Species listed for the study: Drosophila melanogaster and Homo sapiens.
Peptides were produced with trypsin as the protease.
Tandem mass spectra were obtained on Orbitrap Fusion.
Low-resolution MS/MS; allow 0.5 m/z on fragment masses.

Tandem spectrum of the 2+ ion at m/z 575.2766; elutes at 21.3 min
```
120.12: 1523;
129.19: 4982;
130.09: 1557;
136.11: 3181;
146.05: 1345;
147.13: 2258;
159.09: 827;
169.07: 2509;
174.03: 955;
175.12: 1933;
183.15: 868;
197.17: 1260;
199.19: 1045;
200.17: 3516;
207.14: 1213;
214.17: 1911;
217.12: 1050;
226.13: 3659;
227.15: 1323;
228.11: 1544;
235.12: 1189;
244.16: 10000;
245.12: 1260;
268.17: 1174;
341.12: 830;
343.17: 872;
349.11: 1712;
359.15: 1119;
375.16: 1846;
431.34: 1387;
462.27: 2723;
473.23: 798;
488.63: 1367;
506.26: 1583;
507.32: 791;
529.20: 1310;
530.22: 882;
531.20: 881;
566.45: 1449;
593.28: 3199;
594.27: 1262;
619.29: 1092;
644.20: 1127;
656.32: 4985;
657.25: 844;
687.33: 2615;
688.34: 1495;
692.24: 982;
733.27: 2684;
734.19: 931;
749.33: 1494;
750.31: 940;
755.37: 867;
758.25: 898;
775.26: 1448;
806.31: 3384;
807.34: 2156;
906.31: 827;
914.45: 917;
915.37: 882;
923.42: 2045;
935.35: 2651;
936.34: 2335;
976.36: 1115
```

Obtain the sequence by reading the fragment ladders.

The precursor at m/z 575.2766, charge 2+, has a neutral mass of 1148.539 Da.

Take water plus a proton (19.018) as the start and read the y series from the C-terminus:
y1 147.13: +128.11 = K/Q
y2 244.16: +97.03 = P
y3 375.16: +131.00 = M
y4 506.26: +131.10 = M
y5 619.29: +113.03 = L/I
y6 733.27: +113.98 = N
y8 976.36: +243.09 = possibly D + K/Q, or E + N, or G + W, or R + S
Step from the final y ion to the whole peptide (MH+): 173.19 = a gap, left open

With a proton (1.007) as the starting point, the b ladder from the N-terminus reads:
b? 174.03: +173.02 = a gap, left open
b? 775.26: +601.23 = a gap, left open
b? 906.31: +131.05 = M
Whole peptide (MH+, less water) minus the last b ion: 225.23 = possibly K/Q + P

These singly charged ions give only part of the sequence: <gap 173.02><gap 243.09>NLMMP(K/Q). Each L may be isoleucine.

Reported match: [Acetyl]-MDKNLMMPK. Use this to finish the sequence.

- [Acetyl]-M: calculated 173.051, observed 173.02
- DK: calculated 243.122, observed 243.09
Its calculated mass is 1148.539 Da, and the precursor gives 1148.539.

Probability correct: 99%
What each peak is: [(147.13, "y1+"), (244.16, "y2+"), (375.16, "y3+"), (506.26, "y4+"), (619.29, "y5+"), (733.27, "y6+"), (431.34, "y7++"), (976.36, "y8+"), (174.03, "b1+"), (775.26, "b6+"), (906.31, "b7+"), (129.19, "y1-H2O+"), (226.13, "y2-H2O+"), (146.05, "a1+"), (566.45, "parent-H2O++"), (734.19, "y6+ isotope")]